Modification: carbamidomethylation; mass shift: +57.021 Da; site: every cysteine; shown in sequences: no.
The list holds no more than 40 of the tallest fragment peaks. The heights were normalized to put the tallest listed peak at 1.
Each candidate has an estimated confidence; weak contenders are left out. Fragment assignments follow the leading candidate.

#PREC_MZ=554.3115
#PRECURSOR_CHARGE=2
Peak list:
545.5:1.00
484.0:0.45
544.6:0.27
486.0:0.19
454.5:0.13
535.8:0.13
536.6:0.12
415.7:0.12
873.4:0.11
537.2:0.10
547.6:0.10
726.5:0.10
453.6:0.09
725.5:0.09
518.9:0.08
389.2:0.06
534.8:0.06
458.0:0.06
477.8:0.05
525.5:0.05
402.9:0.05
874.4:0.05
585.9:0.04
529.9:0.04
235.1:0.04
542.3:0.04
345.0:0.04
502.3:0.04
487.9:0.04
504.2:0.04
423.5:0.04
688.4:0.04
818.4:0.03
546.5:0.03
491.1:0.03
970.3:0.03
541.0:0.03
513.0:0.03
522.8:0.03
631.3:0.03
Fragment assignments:
  873.4 y(9)
  486.0 y(10)²⁺
  235.1 b(2)
  874.4 y(9) isotope
Best candidate: HPGATVGIVEK
Confidence: fairly high
Modifications: none
Monoisotopic mass: 1106.6084 Da
Taxon: Ceratopteris richardii
Observed mass: 1106.608 Da
Residues whose order the peaks leave open: G3-K11

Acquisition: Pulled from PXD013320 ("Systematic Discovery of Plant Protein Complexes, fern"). This one is from Ceratopteris richardii. The sample: run type: fraction series; material: frond extract; extract: native extract, size exclusion chromatography. Proteins were cut into peptides with trypsin. Mass spectrometer: Orbitrap Fusion. Fragment tolerance: 0.5 m/z.